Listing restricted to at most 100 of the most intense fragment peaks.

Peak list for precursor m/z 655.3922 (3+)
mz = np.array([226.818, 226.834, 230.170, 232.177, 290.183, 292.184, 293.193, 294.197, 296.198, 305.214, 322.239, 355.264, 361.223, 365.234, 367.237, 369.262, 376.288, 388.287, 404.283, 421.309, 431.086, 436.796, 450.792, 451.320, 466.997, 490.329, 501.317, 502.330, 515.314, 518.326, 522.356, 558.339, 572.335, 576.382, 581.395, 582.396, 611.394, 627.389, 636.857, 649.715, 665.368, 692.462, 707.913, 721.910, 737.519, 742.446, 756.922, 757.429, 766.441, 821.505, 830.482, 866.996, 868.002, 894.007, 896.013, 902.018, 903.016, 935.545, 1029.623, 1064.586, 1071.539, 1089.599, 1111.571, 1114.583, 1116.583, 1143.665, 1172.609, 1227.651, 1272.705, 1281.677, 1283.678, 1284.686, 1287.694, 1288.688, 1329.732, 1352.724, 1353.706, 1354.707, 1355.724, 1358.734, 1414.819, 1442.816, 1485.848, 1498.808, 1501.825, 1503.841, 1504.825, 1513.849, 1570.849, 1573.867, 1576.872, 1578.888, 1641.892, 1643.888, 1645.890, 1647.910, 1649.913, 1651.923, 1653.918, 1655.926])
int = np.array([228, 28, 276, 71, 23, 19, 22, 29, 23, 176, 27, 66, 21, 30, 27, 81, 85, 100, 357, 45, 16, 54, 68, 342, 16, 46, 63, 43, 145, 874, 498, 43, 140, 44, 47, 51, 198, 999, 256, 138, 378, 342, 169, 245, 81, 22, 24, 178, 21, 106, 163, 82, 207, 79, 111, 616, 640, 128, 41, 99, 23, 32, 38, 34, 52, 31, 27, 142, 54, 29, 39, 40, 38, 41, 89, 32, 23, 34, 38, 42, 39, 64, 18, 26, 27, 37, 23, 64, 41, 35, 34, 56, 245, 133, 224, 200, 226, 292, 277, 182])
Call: (tmtpro)-K(tmtpro)YENEGIAK(tmtpro) (0.99)
Elemental formula: C70[13C]21H149N15[15N]6O25; Monoisotopic mass: 1963.1560 Da; Precursor mass error: -0.6 ppm; Protein match: 3-methylcrotonoyl-CoA carboxylase beta subunit (mccB, Q6MHG5); Neutral mass: 1963.155 Da; Order taken from the database: none
Explained peaks: 305.214: intact tag, 369.262: b1^2, 450.792: b2^2, 451.320: y1, 515.314: b3^2, 522.356: y2, 572.335: b4^2, 636.857: b5^2, 649.715: precursor-NH3^3, 665.368: b6^2, 692.462: y4, 721.910: b7^2, 737.519: b1, 757.429: b8^2, 821.505: y5, 935.545: y6, 1029.623: b3, 1064.586: y7, 1143.665: b4, 1227.651: y8, 1272.705: b5, 1329.732: b6, 1414.819: a7, 1442.816: b7, 1485.848: a8, 1513.849: b8

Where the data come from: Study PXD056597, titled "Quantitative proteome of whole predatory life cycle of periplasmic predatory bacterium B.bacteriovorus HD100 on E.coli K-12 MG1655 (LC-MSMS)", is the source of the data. The specimen is from Bdellovibrio bacteriovorus HD100. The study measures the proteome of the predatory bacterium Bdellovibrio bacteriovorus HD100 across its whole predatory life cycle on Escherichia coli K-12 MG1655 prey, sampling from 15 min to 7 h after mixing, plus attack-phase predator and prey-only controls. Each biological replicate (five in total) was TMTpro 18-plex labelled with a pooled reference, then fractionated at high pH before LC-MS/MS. Experimental condition: strain: HD100 and K-12 MG1655; material: cell pellet; genotype: wild type; medium: Ca/HEPES buffer. Enzyme: trypsin. Measured on Orbitrap Fusion Lumos.